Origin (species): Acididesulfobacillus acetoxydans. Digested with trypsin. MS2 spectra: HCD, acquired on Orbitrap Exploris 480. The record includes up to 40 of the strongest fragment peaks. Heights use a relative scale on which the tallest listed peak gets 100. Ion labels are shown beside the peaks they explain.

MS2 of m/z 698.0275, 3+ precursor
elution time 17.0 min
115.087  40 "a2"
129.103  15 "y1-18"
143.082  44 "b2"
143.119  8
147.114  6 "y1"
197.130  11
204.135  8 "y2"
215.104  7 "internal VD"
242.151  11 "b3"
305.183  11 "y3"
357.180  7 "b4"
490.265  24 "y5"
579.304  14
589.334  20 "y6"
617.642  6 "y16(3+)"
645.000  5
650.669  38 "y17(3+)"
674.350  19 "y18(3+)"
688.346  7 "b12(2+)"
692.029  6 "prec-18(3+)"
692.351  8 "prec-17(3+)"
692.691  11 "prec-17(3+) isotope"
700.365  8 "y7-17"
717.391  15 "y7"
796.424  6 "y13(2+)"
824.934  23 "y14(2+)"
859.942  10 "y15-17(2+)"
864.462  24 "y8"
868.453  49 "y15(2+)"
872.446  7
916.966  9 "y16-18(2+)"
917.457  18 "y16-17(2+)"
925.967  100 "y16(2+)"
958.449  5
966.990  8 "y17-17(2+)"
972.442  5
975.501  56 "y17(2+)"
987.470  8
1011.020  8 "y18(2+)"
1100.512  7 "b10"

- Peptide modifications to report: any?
  No, nothing to report.

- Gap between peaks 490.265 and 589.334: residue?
  The spacing comes out at 99.069. That corresponds to valine (V), residue mass 99.068.

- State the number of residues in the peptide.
  Residue count: 19.

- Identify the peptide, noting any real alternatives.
  AAVDSGWREQKFQVGQTGK
ID confidence: 99%